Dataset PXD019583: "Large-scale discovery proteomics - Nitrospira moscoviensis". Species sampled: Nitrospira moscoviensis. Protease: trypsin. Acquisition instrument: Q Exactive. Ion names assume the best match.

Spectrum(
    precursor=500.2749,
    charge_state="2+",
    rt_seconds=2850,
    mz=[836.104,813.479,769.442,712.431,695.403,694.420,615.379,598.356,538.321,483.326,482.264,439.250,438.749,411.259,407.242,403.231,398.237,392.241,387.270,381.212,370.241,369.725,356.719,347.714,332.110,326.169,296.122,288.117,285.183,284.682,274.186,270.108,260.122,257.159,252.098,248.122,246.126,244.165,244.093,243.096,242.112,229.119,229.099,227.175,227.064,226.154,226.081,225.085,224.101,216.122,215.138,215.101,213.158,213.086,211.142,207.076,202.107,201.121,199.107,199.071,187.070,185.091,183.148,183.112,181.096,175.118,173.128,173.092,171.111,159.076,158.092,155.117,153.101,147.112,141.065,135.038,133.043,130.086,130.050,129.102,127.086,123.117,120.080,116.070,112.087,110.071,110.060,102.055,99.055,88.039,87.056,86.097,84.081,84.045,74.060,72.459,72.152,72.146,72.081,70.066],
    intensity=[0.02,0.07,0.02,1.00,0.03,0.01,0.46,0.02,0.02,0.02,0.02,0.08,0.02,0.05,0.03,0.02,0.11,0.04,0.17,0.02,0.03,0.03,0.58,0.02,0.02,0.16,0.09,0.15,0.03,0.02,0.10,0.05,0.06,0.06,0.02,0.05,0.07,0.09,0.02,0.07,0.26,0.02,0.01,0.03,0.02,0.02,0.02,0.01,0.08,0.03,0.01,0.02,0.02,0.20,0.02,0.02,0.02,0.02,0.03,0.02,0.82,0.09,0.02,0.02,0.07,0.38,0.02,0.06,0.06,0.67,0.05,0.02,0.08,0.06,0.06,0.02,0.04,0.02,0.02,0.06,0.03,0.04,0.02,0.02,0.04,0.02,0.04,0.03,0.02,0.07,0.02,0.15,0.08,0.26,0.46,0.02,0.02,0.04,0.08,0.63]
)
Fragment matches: 175.118 y_1, 274.186 y_2, 387.270 y_3, 615.379 y_5, 712.431 y_6, 356.719 y_6++, 813.479 y_7, 407.242 y_7++, 187.070 b_2, 288.117 b_3, 158.092 y_1-NH3, 257.159 y_2-NH3, 370.241 y_3-NH3, 483.326 y_4-NH3, 598.356 y_5-NH3, 694.420 y_6-H2O, 695.403 y_6-NH3, 347.714 y_6-H2O++, 398.237 y_7-H2O++, 270.108 b_3-H2O, 88.039 a_1, 159.076 a_2, 260.122 a_3, 171.111 int. TP-CO, 173.092 int. AT, 181.096 int. TP-H2O, 185.091 int. PD-CO, 199.107 int. TP, 201.121 int. DL-CO, 213.086 int. PD, 213.158 int. LV, 227.175 int. LL, 229.119 int. DL, 326.169 int. PDL, 439.250 int. PDLL, 538.321 int. PDLLV, 70.066 imm P, 72.081 imm V, 74.060 imm T, 86.097 imm L/I, 112.087 imm R-NH3
Plausible peptides:
#1 DATPDLLVR	firm, 99%
PTMs: none; Molecular formula: C43H74N12O15; Backbone bonds with an ion: 6 of 8; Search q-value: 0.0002; Protein match: Peptidase C14 caspase domain-containing protein (NITMOv2_3684, A0A0K2GGK9); Protein positions: 105-113; Taxon: Nitrospira moscoviensis